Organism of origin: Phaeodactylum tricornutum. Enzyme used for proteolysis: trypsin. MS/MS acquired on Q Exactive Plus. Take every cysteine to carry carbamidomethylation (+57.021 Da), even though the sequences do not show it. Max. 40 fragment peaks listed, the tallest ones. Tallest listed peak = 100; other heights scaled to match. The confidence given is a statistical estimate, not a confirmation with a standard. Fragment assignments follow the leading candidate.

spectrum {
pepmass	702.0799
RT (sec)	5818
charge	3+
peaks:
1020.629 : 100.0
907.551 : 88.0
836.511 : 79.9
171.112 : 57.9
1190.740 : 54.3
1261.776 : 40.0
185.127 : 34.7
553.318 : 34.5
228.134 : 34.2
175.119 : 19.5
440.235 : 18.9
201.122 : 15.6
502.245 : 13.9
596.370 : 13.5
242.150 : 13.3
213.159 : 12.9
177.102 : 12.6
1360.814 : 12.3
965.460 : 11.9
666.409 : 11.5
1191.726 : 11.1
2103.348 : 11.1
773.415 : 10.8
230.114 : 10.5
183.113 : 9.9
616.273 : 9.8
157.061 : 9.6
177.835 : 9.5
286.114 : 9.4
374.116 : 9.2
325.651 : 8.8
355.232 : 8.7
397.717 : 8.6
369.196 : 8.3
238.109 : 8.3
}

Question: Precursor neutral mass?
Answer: It comes to 2103.218 Da, via (m/z − 1.00728) × 3.

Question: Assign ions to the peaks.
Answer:
175.12	y1
369.20	y3
440.24	y4
553.32	y5
666.41	y6
836.51	y8
907.55	y9
1020.63	y10
1190.74	y12
1261.78	y13
171.11	b2
228.13	b3
185.13	int. AI
213.16	int. IV
230.11	int. SAA
242.15	int. AGI
355.23	int. AAIV

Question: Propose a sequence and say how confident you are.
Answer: GLGSSSAAIVAGIIAGLILAGHR (confidence 99%)

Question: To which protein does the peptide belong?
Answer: Homoserine kinase (PHATRDRAFT_46461, B7G1B0), residues 185 to 207.

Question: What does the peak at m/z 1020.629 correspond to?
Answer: The signal at m/z 1020.629 is annotated y10: the last 10 residues (IAGLILAGHR), charge 1+.